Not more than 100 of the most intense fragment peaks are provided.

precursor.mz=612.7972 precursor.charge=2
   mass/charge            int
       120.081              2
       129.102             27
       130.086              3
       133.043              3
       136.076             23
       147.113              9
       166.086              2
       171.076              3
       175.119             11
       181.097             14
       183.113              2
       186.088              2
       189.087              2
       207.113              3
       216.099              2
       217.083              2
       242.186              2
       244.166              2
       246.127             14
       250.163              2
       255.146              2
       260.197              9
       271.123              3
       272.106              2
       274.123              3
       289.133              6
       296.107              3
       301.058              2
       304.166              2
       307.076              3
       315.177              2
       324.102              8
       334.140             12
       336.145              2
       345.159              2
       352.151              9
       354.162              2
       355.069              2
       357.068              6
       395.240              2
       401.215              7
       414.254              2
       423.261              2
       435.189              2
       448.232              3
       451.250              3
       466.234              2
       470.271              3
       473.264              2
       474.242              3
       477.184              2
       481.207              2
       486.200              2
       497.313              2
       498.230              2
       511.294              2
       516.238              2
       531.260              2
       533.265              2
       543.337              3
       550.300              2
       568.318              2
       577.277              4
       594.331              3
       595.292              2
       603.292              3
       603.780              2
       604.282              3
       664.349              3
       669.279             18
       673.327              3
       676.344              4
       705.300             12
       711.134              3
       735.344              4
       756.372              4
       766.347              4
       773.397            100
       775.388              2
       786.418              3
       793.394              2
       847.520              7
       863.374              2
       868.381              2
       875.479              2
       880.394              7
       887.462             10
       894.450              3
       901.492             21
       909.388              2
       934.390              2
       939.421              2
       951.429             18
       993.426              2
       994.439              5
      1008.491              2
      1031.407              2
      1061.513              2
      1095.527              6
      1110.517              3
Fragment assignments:
y1 175.119
y3 448.232
y4 577.277
y5 676.344
y6 773.397
y7 901.492
y7^2 451.250
y8 1061.513
y8^2 531.260
b2 324.102
y6-17 756.372
a2 296.107
parent-17^2 604.282
int. PVEC(+57.02) 486.200
imm(C(cam)) 133.043
imm(Y) 136.076
What it could be:
1. YC(+57.02)KPVEC(+57.02)IR - 99%
Molecular formula: C52H85N15O15S2
Mass error: +0.6 ppm
Bond coverage: 7 of 8
Neutral mass: 1223.580 Da

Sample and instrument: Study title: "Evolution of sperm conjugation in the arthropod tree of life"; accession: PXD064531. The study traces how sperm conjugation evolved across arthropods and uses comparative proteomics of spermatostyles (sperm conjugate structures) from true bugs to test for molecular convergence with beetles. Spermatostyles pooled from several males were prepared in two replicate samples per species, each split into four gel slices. Sample details: organism: Cuerna striata; material: spermatostyles (pooled from several males); extract: SDS-PAGE gel slice, in-gel tryptic digest; fraction: gel slice 3. Peptides were generated by digestion with trypsin. The data come from Orbitrap Fusion Lumos.